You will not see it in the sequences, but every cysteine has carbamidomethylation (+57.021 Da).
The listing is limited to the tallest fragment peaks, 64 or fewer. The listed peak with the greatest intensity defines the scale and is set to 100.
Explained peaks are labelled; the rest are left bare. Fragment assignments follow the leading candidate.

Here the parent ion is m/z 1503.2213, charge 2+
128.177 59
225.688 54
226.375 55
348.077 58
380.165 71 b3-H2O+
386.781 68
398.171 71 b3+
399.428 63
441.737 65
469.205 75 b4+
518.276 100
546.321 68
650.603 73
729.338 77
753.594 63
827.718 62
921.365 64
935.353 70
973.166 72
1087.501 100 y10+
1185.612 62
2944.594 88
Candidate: SYFAFLQTVTGSGMSEVIANQGAENVER [tentative, 60%]
Measured neutral mass: 3004.428 Da

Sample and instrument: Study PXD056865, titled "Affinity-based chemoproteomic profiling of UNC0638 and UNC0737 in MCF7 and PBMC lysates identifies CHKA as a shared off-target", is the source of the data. The origin of the sample is Homo sapiens. Sample conditions: strain: MCF7; material: whole cell lysate; extract: affinity pull-down on immobilised UNC0965 (biotinylated UNC0638). Proteins were cut into peptides with trypsin. The data come from Q Exactive. Fragment m/z values are singly charged equivalents where a charge could be assigned, and as recorded otherwise.